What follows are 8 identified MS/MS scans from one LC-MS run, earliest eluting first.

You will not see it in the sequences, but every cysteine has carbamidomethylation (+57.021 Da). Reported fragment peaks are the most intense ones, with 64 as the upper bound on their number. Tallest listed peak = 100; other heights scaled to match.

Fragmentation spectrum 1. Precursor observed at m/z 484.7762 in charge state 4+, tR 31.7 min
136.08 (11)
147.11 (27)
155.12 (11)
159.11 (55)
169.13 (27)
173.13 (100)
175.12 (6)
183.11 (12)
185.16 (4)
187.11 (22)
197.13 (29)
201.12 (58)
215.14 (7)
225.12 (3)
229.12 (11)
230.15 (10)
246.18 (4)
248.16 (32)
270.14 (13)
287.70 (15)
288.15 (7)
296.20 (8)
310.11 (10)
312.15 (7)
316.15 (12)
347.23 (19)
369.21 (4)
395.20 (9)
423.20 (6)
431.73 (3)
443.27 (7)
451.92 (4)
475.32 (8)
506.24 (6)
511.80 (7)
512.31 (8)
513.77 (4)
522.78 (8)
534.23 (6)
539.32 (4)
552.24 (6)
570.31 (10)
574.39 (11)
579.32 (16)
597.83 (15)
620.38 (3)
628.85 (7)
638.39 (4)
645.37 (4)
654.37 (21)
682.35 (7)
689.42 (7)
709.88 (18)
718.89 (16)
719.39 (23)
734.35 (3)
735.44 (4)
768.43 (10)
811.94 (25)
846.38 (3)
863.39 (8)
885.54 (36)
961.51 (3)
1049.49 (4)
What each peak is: y1 (147.11), y4+++ (159.11), int. PV-CO (169.13), a2 (173.13), b2-H2O (183.11), int. SV (187.11), int. PV (197.13), b2 (201.12), int. VE (229.12), y2-H2O (230.15), y2 (248.16), int. SLS-H2O (270.14), y5++ (287.70), int. SLS (288.15), b3-H2O (296.20), int. GDH (310.11), int. PVD (312.15), int. SVE (316.15), y3 (347.23), int. LGDH (423.20), y8++ (443.27), y4 (475.32), y9++ (511.80), y9++ isotope (512.31), int. PVDVK (539.32), y5 (574.39), y16+++ (579.32), y11++ (597.83), int. PVDVKV (638.39), y12-H2O++ (645.37), y12++ (654.37), y6 (689.42), y13-H2O++ (709.88), y13++ (718.89), y13++ isotope (719.39), y14++ (768.43), y15++ (811.94), y8 (885.54)
Leading candidate: LSLSVELGDHPVDVKVTK (0.99)
Monoisotopic mass: 1935.0677 Da | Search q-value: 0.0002 | Stretches of unproven order: L1-S2, G8-D9, P11-V12

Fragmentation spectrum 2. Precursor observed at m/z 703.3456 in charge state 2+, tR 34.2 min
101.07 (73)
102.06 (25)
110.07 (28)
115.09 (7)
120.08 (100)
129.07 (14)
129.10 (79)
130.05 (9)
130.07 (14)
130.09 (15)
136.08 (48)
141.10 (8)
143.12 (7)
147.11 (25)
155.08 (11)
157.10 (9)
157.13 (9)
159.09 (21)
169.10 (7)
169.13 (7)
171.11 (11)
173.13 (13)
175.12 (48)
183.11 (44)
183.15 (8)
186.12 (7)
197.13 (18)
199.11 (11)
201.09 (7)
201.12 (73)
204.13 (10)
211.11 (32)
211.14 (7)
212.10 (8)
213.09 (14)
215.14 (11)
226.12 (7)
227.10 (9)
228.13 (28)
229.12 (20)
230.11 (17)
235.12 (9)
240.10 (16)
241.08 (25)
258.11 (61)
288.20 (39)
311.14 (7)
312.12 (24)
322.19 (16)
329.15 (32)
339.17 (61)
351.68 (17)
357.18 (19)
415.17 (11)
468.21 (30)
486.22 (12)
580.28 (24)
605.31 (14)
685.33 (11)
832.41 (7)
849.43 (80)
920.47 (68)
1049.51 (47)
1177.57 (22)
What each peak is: imm(Q) (101.07), a1 (102.06), imm(F) (120.08), int. PG (155.08), y1 (175.12), int. EA (201.09), a2 (201.12), b2-H2O (211.11), int. VQ (228.13), b2 (229.12), int. QE-CO (230.11), int. QE-H2O (240.10), int. QE (258.11), y2 (288.20), int. QEA-H2O (311.14), int. QEA (329.15), b3-H2O (339.17), y6++ (351.68), b3 (357.18), int. PGME (415.17), b4-H2O (468.21), b4 (486.22), y10-H2O++ (580.28), y5 (605.31), y6-NH3 (685.33), y7-NH3 (832.41), y7 (849.43), y8 (920.47), y9 (1049.51), y10 (1177.57)
Leading candidate: EVQEAFPGMEIR (0.99)
Monoisotopic mass: 1404.6708 Da | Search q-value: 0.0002 | Stretches of unproven order: E1-V2, G8-E10

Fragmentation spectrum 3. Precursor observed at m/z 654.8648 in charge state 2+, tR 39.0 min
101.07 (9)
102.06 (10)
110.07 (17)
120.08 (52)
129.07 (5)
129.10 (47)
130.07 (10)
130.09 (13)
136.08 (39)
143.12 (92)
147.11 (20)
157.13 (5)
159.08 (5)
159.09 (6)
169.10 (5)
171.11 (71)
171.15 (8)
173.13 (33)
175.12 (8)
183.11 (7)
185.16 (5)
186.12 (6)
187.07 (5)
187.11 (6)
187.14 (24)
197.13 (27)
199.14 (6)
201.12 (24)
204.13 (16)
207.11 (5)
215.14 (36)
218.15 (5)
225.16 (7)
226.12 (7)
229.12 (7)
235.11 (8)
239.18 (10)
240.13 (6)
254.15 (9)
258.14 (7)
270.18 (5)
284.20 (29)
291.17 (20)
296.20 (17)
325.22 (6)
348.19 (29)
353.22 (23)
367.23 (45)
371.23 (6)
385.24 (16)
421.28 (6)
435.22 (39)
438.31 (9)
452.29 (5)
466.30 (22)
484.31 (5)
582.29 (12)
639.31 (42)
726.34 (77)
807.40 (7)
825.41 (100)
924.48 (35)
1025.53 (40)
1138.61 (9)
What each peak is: imm(F) (120.08), y1-H2O (129.10), y1-NH3 (130.09), a2 (143.12), y1 (147.11), b2 (171.11), int. VV-CO (171.15), int. TV-CO (173.13), int. TV-H2O (183.11), y2-H2O (186.12), y2-NH3 (187.11), int. LT-CO (187.14), int. LT-H2O (197.13), int. VV (199.14), int. TV (201.12), y2 (204.13), int. FS-CO (207.11), int. LT (215.14), int. FS (235.11), b3 (284.20), y3 (291.17), y4 (348.19), b4-H2O (367.23), b4 (385.24), y5 (435.22), b5-H2O (466.30), b5 (484.31), y6 (582.29), y7 (639.31), y8 (726.34), y9-H2O (807.40), y9 (825.41), y10 (924.48), y11 (1025.53), y12 (1138.61)
Leading candidate: GILTVVSGFSGSGK (0.99)
Monoisotopic mass: 1307.7085 Da | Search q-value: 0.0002 | Stretches of unproven order: G1-I2

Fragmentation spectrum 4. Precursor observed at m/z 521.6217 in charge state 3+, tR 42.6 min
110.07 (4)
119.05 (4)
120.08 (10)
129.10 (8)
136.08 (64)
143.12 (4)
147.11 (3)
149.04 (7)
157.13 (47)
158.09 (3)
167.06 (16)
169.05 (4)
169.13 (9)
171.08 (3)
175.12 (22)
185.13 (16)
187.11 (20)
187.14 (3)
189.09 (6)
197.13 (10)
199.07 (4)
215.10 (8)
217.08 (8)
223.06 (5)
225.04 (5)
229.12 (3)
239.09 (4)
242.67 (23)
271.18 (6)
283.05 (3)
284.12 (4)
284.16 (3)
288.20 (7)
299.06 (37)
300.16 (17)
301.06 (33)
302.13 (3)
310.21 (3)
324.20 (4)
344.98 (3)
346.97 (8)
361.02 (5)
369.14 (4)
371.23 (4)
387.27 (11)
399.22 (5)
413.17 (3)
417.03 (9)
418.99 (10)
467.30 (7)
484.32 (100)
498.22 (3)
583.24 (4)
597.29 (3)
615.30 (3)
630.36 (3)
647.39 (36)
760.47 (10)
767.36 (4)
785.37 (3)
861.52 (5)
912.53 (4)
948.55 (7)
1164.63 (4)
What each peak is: imm(Y) (136.08), a2 (157.13), y1-NH3 (158.09), int. PV-CO (169.13), int. ST-H2O (171.08), y1 (175.12), b2 (185.13), int. VS (187.11), int. ST (189.09), int. PV (197.13), int. SE-H2O (199.07), int. DV (215.10), int. SE (217.08), int. ID (229.12), y4++ (242.67), y2-NH3 (271.18), int. DVS-H2O (284.12), y2 (288.20), b3 (300.16), int. DVS (302.13), int. PVL (310.21), y5++ (324.20), a4 (371.23), y3 (387.27), b4 (399.22), y4-NH3 (467.30), y4 (484.32), b6-H2O (597.29), b6 (615.30), y5-NH3 (630.36), y5 (647.39), y6 (760.47), b8-H2O (785.37), y7 (861.52), y8 (948.55), y10 (1164.63)
Leading candidate: AIDVSESTLYPVLR (0.99)
Monoisotopic mass: 1561.8352 Da | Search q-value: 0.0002 | Stretches of unproven order: A1-I2, S5-E6

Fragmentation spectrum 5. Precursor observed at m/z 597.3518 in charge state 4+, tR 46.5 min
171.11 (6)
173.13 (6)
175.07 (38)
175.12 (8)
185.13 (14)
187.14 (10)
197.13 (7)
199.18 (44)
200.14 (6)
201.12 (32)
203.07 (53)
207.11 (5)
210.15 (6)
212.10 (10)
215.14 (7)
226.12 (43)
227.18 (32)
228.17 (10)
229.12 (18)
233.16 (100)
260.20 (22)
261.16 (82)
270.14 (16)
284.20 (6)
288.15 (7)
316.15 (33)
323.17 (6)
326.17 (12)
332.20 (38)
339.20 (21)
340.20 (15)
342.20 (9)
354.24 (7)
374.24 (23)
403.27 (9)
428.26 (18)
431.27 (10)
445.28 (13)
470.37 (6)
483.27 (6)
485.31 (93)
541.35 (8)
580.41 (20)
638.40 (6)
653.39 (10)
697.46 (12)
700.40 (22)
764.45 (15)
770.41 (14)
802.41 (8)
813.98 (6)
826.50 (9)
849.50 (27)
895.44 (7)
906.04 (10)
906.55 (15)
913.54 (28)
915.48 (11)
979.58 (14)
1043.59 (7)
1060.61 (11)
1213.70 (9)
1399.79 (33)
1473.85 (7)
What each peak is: a2 (175.07), b2 (203.07), y2 (260.20), int. LAV (284.20), a3 (288.15), b3 (316.15), int. FLA (332.20), int. LPQ (339.20), int. KPN (340.20), int. DIL (342.20), int. ILF (374.24), int. FLAV (431.27), int. LFLA (445.28), y4 (485.31), y17+++ (653.39), y6 (697.46), y12++ (700.40), y13++ (764.45), y14++ (813.98), y7 (826.50), y15++ (849.50), y16++ (906.04), y16++ isotope (906.55), y8 (913.54), y17++ (979.58), y9 (1060.61), y12 (1399.79), b13 (1473.85)
Leading candidate: SDILFLAVKPNKFSEVLPQIK (0.99)
Monoisotopic mass: 2385.3672 Da | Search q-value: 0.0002 | Stretches of unproven order: S1-D2, P10-K12, V16-L17, P18-Q19, I20-K21

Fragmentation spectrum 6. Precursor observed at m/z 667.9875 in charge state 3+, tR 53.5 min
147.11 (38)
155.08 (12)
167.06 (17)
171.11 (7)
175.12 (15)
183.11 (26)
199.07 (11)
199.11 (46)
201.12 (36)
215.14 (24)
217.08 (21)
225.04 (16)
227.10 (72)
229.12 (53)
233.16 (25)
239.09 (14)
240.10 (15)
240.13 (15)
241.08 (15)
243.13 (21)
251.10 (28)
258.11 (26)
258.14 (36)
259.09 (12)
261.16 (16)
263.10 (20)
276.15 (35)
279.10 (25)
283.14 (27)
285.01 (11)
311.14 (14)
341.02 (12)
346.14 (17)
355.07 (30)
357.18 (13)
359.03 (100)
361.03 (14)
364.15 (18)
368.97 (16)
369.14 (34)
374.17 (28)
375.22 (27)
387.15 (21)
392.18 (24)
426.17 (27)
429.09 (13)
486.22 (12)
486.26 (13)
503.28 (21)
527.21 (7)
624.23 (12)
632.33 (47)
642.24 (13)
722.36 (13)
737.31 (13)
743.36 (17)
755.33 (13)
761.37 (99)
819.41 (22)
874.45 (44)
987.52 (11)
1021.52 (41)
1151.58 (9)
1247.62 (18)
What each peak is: y1 (147.11), a2 (201.12), b2 (229.12), y2-H2O (258.14), y2 (276.15), int. FDT-H2O (346.14), int. EQV (357.18), int. FDT (364.15), int. EEQ-H2O (369.14), b3-H2O (374.17), y3 (375.22), int. EEQ (387.15), b3 (392.18), int. DYF (426.17), int. EEQV (486.22), y4-NH3 (486.26), y4 (503.28), int. YFDT (527.21), y5 (632.33), b6-H2O (737.31), y6-H2O (743.36), b6 (755.33), y6 (761.37), y7 (874.45), y8 (1021.52), y10 (1247.62)
Leading candidate: IDYFDTPEFLEEQVEK (0.99)
Monoisotopic mass: 2000.9255 Da | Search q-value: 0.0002 | Stretches of unproven order: I1-D2, F4-T6, P7-E8

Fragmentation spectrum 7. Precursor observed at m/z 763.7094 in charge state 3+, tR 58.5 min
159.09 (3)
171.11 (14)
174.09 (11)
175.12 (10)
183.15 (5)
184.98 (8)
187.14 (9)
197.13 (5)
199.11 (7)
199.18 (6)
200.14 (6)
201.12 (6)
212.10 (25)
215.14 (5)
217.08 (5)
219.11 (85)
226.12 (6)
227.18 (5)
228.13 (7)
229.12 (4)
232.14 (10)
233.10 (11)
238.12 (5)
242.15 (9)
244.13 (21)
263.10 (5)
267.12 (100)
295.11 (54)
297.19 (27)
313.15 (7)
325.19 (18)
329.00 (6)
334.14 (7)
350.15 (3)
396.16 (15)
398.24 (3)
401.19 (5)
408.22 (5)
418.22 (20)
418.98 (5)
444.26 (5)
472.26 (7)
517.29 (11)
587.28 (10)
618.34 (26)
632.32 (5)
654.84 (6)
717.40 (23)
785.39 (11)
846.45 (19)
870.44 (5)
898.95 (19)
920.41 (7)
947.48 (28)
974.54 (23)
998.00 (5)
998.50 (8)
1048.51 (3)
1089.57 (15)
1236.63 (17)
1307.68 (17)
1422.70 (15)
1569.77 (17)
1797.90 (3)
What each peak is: imm(W) (159.09), int. GI (171.11), y1 (175.12), int. TP (199.11), int. VT (201.12), int. PGG (212.10), int. AF (219.11), int. GGI (228.13), int. EV (229.12), y2 (232.14), int. MT (233.10), int. DK (244.13), int. FD (263.10), a2 (267.12), b2 (295.11), int. TPGG (313.15), int. PGGI (325.19), int. FDA (334.14), b3 (396.16), y3-NH3 (401.19), y3 (418.22), int. PGGIF (472.26), y4 (517.29), int. PGGIFD (587.28), y5 (618.34), y6 (717.40), y13++ (785.39), y7 (846.45), y15++ (870.44), y16++ (898.95), y17++ (947.48), y8 (974.54), y18++ (998.00), y18++ isotope (998.50), y9 (1089.57), y10 (1236.63), y11 (1307.68), y12 (1422.70), y13 (1569.77)
Leading candidate: YMTPGGIFDAFDKEVTVWGR (0.99)
Monoisotopic mass: 2288.0936 Da | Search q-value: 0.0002 | Stretches of unproven order: Y1-M2, G6-I7

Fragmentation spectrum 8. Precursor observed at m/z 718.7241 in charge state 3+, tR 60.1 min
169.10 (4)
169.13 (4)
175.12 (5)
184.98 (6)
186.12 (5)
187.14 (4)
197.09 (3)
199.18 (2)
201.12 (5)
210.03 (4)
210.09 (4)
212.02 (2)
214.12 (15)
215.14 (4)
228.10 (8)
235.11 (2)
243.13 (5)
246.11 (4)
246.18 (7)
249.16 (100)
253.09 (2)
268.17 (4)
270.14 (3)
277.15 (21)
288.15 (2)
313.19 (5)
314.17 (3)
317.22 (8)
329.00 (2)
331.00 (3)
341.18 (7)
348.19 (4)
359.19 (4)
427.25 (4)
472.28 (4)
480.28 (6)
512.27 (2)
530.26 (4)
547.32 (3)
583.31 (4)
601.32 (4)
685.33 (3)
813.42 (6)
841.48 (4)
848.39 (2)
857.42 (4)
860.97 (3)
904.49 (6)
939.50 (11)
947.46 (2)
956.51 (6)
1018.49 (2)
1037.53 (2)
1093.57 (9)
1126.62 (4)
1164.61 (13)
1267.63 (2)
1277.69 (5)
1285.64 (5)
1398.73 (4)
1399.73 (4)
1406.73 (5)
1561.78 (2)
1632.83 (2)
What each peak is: int. SL (201.12), int. LE-CO (215.14), int. ASS-H2O (228.10), int. YA (235.11), int. LE (243.13), int. ASS (246.11), y2 (246.18), a2 (249.16), int. HD (253.09), int. SSL-H2O (270.14), b2 (277.15), int. SSL (288.15), int. EIA (314.17), y3 (317.22), b3 (348.19), int. IASS (359.19), int. LEIA (427.25), y4 (480.28), y7 (841.48), y17++ (939.50), y8 (956.51), y9 (1093.57), y10 (1164.61), y11 (1277.69), y12 (1406.73), b14 (1561.78)
Leading candidate: YIASSLLEIAHDTFIYAVK (0.99)
Monoisotopic mass: 2153.1409 Da | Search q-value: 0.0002 | Stretches of unproven order: Y1-I2, S4-L7, T13-F14, V18-K19

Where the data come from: Derived from Roseburia intestinalis L1-82. Enzyme: trypsin. Instrument = Q Exactive; fragmentation = HCD.